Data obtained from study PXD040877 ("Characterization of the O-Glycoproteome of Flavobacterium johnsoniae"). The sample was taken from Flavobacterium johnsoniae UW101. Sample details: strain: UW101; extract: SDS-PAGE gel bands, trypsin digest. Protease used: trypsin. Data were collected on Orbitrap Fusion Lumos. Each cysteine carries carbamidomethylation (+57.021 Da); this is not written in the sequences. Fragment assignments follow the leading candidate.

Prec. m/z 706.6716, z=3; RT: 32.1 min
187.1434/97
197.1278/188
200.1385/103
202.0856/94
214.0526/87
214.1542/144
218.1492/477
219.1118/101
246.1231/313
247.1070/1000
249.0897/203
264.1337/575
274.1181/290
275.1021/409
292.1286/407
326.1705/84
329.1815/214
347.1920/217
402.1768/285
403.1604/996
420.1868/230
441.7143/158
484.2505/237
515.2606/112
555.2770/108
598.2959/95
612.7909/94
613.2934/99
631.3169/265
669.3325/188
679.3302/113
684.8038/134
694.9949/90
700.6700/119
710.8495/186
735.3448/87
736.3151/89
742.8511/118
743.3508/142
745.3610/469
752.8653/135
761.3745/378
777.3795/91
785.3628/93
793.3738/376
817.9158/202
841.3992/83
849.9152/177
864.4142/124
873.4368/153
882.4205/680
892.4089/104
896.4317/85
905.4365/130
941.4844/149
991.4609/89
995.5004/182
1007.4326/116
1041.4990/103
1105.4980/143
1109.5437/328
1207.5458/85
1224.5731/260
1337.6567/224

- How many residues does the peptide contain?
  Residue count: 17.

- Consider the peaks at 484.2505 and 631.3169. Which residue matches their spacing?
  The spacing comes out at 147.0664. That corresponds to phenylalanine (F), residue mass 147.0684.

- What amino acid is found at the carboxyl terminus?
  Residue: lysine (K).

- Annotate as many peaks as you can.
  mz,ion
218.1492,y_2+
347.1920,y_3+
484.2505,y_4+
631.3169,y_5+
745.3610,y_6+
882.4205,y_7+
441.7143,y_7++
995.5004,y_8+
1109.5437,y_9+
555.2770,y_9++
1224.5731,y_10+
612.7909,y_10++
1337.6567,y_11+
669.3325,y_11++
742.8511,y_12++
793.3738,y_13++
849.9152,y_14++
292.1286,b_2+
420.1868,b_3+
200.1385,y_2-H2O+
329.1815,y_3-H2O+
864.4142,y_7-H2O+
1207.5458,y_10-NH3+
710.8495,y_12-CH4SO++
761.3745,y_13-CH4SO++
817.9158,y_14-CH4SO++
841.3992,y_14-NH3++
905.4365,y_15-NH3++
274.1181,b_2-H2O+
275.1021,b_2-NH3+
402.1768,b_3-H2O+
403.1604,b_3-NH3+
515.2606,b_4-H2O+
991.4609,b_8-H2O+
1105.4980,b_9-H2O+
735.3448,b_12-H2O++
264.1337,a_2+
700.6700,p-H2O+++
249.0897,internal TM[Oxidation]
613.2934,y_10++ iso1
743.3508,y_12++ iso1

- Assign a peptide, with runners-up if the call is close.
  QYQITM[Oxidation]LDNLHNFHEAK
Reliability: almost certain, 99%

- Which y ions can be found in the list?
  y2, y3, y4, y5, y6, y7, y8, y9, y10, y11, y12, y13 and y14.

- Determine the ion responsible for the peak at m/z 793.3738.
  It is y_13++ at m/z 793.3738: the last 13 residues (TMLDNLHNFHEAK), charge 2+.